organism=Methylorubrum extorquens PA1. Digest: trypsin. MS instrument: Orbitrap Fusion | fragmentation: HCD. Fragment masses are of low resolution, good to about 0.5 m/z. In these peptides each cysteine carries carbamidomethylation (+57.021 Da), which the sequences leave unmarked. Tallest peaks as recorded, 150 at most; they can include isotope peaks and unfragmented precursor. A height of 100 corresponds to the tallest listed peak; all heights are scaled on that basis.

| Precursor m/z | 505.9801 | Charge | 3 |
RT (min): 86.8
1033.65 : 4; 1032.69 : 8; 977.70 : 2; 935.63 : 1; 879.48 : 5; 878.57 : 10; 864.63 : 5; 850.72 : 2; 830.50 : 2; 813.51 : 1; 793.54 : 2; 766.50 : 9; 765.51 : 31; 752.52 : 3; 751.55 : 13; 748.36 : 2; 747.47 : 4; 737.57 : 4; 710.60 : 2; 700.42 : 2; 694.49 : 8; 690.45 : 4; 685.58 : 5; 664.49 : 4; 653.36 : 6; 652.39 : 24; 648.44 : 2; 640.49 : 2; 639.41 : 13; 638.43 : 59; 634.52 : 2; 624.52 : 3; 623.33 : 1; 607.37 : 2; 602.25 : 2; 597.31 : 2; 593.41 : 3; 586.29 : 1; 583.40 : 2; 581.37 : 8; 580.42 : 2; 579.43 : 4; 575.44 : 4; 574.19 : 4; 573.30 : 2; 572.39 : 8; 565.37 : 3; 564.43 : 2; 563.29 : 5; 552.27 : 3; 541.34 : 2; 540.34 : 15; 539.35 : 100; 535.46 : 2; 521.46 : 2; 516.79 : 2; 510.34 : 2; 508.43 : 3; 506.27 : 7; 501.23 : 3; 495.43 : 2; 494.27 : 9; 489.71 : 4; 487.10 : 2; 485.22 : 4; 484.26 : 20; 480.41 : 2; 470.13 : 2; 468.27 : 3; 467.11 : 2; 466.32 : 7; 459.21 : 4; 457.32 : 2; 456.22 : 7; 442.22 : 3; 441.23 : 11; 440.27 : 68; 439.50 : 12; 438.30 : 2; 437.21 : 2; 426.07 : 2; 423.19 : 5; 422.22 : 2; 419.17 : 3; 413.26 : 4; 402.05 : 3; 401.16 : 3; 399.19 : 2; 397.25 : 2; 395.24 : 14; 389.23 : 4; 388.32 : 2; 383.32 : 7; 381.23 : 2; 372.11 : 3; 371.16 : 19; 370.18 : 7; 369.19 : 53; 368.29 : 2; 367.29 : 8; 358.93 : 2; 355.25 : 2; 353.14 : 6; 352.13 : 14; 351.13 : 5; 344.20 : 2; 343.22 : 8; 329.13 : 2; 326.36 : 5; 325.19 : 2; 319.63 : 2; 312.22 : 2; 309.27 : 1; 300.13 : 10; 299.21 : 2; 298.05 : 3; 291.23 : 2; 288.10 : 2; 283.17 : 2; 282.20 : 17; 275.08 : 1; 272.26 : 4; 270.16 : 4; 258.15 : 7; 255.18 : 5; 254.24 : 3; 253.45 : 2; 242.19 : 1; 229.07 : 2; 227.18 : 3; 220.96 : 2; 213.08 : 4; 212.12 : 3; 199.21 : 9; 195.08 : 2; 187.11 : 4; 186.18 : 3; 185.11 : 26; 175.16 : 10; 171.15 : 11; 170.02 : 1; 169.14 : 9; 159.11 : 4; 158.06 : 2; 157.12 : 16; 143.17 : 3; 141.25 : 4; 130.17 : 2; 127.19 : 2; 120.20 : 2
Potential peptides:
* IADAIPALIVVAPPR - 99%
Mods: none; Explained intensity: 62%; Backbone bonds with an ion: 12 of 14; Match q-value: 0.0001; Observed mass: 1514.918 Da
Fragment ions: y_5 (539.35) | y_4 (440.27) | y_6 (638.43) | y_3 (369.19) | b_8 (765.51) | b_2 (185.11) | b_7 (652.39) | b_5 (484.26) | b_4 (371.16) | b_3-18 (282.20) | a_2 or y_1-18 (157.12) | y_5 isotope (540.34) | y_3-17 (352.13) | y_7 (751.55) | y_6 isotope (639.41) | y_4 isotope (441.23) | b_9 (878.57) | b_3 (300.13) | y_1 (175.16) | b_8 isotope (766.50) | a_4 (343.22) | b_6 (581.37) | y_10 (1032.69) | b_5-18 (466.32) | y_3 isotope (370.18) | b_7 isotope (653.36) | y_8 (864.63) | b_6-18 (563.29) | b_9 isotope (879.48) | y_10 isotope (1033.65) | b_5 isotope (485.22) | y_7 isotope (752.52) | y_9^2+ (468.27) | b_4 isotope (372.11) | b_6-18 isotope (564.43)